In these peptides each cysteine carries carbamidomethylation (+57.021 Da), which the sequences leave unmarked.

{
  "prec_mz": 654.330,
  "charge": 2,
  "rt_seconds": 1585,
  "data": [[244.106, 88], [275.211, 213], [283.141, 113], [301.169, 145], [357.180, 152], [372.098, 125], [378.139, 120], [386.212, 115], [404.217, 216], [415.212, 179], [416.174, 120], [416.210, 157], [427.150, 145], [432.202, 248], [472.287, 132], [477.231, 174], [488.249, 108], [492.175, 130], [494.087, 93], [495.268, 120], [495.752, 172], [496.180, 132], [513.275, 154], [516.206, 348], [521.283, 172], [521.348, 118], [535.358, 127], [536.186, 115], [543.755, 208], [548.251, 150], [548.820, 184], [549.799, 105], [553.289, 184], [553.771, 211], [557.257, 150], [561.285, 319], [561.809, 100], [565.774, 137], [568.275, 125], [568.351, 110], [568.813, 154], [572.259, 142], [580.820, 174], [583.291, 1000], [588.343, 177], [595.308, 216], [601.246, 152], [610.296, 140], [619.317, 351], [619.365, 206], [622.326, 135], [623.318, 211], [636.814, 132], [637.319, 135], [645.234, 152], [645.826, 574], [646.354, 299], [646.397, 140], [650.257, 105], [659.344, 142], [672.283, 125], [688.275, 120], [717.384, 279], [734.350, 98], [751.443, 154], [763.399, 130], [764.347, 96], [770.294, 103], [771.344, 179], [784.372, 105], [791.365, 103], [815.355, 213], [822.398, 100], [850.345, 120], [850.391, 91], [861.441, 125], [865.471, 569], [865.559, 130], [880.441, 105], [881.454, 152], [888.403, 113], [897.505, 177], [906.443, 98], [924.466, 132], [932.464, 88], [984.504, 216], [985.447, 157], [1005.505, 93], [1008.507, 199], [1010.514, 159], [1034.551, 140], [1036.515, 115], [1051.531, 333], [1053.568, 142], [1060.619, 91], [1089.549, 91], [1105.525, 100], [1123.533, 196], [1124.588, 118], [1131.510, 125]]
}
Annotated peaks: {"y3 +QEK": 404.217, "y5 +AI": 588.343, "y6 +E": 717.384, "y7 +Y": 880.441, "y8 +Q": 1008.507, "y9 +D": 1123.533, "b7": 791.365, "y8-H2O²⁺": 495.752, "y9-H2O": 1105.525, "y10-NH3²⁺": 610.296, "precursor-NH3²⁺": 645.826}
Putative peptide: ALDQYEAIQEK
Est. probability: 0.90
Modifications: none
Chemical formula: C57H90N14O21
Calculated mass: 1306.6405 Da
Matched intensity: 13%
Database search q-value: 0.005
Measured neutral mass: 1306.645 Da
Residues whose order the peaks leave open: A1-L2, Q9-K11

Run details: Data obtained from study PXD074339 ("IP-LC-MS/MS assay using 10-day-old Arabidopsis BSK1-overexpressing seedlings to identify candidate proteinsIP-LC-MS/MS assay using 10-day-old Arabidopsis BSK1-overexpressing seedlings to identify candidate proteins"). Taxonomy: Arabidopsis thaliana. The sample: material: seedlings; time: 10 days; extract: anti-GFP immunoprecipitation. Enzyme used for proteolysis: trypsin. The measurements used timsTOF Pro as the mass spectrometer and CID for fragmentation.